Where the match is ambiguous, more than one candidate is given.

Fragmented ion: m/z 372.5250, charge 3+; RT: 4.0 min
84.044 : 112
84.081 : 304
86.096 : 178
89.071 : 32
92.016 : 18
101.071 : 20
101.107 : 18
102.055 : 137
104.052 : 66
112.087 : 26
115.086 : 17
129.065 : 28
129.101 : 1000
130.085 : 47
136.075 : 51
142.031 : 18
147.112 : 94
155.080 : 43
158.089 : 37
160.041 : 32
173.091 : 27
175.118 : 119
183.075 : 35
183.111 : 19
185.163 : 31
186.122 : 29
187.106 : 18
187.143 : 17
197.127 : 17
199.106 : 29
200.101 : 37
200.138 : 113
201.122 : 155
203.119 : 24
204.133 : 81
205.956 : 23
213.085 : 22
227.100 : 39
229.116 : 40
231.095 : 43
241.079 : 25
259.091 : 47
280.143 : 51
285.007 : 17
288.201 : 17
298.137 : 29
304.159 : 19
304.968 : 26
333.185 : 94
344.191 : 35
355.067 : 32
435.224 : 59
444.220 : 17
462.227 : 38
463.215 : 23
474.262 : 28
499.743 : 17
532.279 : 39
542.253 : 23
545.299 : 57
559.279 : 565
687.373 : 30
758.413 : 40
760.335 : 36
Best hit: VEEAKPEASR
Match probability: 0.99
Formula: C46H78N14O18 | Calculated monoisotopic mass: 1114.5619 Da | Error: -7.8 ppm | Explained intensity: 43% | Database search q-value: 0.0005 | Protein match: RND efflux system, membrane fusion protein (NITMOv2_0024, A0A0K2G6A9) | Position in protein: 403-412 | Protein's organism: Nitrospira moscoviensis
What each peak is: 84.044 immonium E-H2O, 84.081 immonium K-NH3, 101.107 immonium K, 102.055 immonium E, 112.087 immonium R-NH3, 158.089 y1-NH3, 175.118 y1, 201.122 a2, 229.116 b2, 280.143 y5++, 298.137 int. PEA, 333.185 y3, 344.191 y6++, 435.224 y8-H2O++, 444.220 y4-H2O, 462.227 y4, 499.743 y9-H2O++, 542.253 y5-NH3, 559.279 y5, 687.373 y6, 758.413 y7

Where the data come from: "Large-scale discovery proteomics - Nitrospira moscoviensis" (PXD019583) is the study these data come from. The biological material was derived from Nitrospira moscoviensis. Recorded for this sample: run type: fraction series; strain: M-1; genome: NZ_CP011801.1; material: cells; medium: NOB mineral salts medium with nitrite; setting: membrane bioreactor, steady state; extract: soluble protein fraction, high pH reversed-phase fractionated; fraction: high pH fraction 1. The digestion used trypsin. Spectra from Q Exactive.